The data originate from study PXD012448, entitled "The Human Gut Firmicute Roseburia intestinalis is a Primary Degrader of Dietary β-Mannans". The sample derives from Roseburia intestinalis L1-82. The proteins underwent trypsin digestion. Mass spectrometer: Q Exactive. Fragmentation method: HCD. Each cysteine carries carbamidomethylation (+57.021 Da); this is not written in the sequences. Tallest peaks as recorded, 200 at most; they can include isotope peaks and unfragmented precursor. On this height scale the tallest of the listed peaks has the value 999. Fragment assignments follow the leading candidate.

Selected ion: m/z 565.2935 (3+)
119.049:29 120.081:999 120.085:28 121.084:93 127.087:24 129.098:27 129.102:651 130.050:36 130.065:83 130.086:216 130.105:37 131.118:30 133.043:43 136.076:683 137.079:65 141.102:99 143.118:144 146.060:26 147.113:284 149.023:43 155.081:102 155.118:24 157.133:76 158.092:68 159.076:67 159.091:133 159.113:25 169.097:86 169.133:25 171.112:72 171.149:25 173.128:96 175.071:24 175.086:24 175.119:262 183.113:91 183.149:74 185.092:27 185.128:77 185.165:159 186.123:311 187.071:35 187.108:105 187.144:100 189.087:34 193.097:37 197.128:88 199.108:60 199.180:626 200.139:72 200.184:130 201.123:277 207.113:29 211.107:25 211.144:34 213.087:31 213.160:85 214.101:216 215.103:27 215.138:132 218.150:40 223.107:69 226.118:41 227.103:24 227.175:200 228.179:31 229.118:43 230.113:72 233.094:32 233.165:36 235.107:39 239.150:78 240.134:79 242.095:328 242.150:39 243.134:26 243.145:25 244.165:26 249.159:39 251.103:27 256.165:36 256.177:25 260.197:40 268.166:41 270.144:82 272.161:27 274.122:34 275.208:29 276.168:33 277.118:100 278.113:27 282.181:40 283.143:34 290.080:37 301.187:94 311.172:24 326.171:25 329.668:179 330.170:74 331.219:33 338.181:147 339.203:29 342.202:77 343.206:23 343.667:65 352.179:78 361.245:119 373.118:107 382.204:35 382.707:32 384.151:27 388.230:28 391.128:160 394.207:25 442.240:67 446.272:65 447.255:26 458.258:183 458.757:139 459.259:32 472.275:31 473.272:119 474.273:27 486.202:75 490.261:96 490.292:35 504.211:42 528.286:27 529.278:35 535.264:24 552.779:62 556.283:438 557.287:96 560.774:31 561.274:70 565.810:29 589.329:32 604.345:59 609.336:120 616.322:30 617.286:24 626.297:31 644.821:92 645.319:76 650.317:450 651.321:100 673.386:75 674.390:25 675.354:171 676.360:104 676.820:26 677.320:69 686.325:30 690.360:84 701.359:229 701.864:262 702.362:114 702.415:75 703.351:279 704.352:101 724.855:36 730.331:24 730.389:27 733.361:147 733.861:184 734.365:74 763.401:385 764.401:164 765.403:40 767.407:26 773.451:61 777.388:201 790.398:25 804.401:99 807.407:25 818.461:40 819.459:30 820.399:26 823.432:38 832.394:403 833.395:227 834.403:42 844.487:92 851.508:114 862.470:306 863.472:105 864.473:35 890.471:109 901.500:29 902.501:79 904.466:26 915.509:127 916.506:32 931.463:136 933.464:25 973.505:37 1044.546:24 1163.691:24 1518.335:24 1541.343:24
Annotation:
- y(1), 147.11
- y(2), 260.20
- y(3), 361.25
- y(4), 490.29
- y(5), 650.32
- y(6), 763.40
- y(6)(2+), 382.20
- y(7), 862.47
- b(2), 256.18
- b(4), 442.24
- b(5), 556.28
- b(6), 703.35
- b(6)(2+), 352.18
- b(7), 832.39
- b(8), 931.46
- b(9), 1044.55
- y(1)-H2O, 129.10
- y(1)-NH3, 130.09
- y(4)-H2O, 472.28
- y(8)-H2O, 973.51
- b(2)-NH3, 239.15
- b(2)-NH3(2+), 120.08
- b(6)-NH3, 686.33
- b(6)-NH3(2+), 343.67
- a(5), 528.29
- a(6), 675.35
- a(7), 804.40
- int. EVL, 342.20
- int. CET-H2O, 373.12
- int. CET, 391.13
- int. LCET, 504.21
- Imm-C(cam), 133.04
- int. EVL isotope, 343.21
- y(6)(2+) isotope, 382.71
- b(5) isotope, 557.29
- y(5) isotope, 651.32
- a(6) isotope, 676.36
- b(6) isotope, 704.35
- y(6) isotope, 764.40
- y(6) 2nd isotope, 765.40
- b(7) isotope, 833.40
- b(7) 2nd isotope, 834.40
- y(7) isotope, 863.47
- y(7) 2nd isotope, 864.47
Assignment: VRGENFEVLCETIK
Probability: 99%
PTMs: only the fixed ones | Theoretical neutral mass: 1692.8505 Da | Error: +4.8 ppm | Bonds covered: 11 of 13 | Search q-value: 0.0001 | Protein: UPF0210 protein RIL182_03085 (RIL182_03085, C7GEX7) | Location: 233-246 | Species: Roseburia intestinalis | Measured neutral mass: 1692.859 Da